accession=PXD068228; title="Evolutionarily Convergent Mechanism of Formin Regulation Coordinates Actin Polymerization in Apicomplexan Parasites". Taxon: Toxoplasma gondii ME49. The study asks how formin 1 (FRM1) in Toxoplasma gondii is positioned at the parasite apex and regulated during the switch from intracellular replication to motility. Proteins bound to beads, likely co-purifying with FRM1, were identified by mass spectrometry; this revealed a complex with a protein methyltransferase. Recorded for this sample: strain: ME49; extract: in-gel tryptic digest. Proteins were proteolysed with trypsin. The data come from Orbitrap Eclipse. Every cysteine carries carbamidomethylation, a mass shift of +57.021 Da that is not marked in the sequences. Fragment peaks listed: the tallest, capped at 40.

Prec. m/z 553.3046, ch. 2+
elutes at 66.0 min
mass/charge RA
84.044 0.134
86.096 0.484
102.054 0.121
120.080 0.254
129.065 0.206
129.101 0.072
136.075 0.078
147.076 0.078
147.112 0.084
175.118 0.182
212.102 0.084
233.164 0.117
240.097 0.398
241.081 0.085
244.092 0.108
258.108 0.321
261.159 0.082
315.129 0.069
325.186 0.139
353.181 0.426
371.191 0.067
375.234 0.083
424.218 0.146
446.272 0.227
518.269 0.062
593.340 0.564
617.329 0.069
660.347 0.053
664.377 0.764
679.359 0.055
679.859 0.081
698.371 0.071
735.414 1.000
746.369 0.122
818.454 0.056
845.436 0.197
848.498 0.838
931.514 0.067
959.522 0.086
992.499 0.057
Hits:
- EQLAAFASLR - confident
Modifications: none; Calculated monoisotopic mass: 1104.5928 Da; Error: +1.7 ppm; Share of listed intensity explained: 75%; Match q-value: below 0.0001; From protein: Noc2p family protein (TGME49_260320, S8F1C8); Taxon: Toxoplasma gondii; Measured neutral mass: 1104.595 Da; Stretches of unproven order: E1-Q2, S8-L9
What each peak is: [(175.118, "y1"), (375.234, "y3"), (446.272, "y4"), (593.340, "y5"), (664.377, "y6"), (735.414, "y7"), (848.498, "y8"), (258.108, "b2"), (371.191, "b3"), (959.522, "y9-17"), (240.097, "b2-18"), (241.081, "b2-17"), (353.181, "b3-18"), (424.218, "b4-18"), (102.054, "a1"), (84.044, "imm. E-18"), (86.096, "imm. L/I"), (120.080, "imm. F")]